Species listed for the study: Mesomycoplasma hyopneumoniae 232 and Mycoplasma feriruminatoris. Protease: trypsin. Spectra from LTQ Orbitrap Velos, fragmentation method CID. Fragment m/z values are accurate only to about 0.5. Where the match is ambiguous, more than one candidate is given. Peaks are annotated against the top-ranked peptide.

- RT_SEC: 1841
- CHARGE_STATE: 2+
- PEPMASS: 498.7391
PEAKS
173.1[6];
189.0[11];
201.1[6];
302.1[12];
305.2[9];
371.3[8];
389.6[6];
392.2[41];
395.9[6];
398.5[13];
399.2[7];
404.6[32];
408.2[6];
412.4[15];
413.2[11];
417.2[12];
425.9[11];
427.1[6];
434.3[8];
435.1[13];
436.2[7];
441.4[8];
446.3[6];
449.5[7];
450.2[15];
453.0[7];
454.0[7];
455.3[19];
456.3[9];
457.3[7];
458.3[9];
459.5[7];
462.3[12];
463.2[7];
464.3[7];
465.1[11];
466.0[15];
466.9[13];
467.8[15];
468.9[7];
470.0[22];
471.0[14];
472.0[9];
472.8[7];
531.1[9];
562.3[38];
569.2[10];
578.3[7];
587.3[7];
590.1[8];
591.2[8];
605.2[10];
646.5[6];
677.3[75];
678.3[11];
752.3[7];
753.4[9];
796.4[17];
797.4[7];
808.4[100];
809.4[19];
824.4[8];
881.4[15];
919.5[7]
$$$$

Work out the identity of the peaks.
305.2	y3
392.2	y4
562.3	y6
677.3	y7
808.4	y8
404.6	y8++
455.3	y9++
189.0	b2
435.1	b4
605.2	b6
201.1	y2-NH3
302.1	b3-H2O
587.3	b6-H2O
464.3	a5
678.3	y7 isotope
809.4	y8 isotope

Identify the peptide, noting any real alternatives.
{"STMDGISSAK": "confident"}

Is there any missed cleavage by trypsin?
There are none.

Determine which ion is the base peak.
That peak, m/z 808.4, is y8: the last 8 residues (MDGISSAK), charge 1+.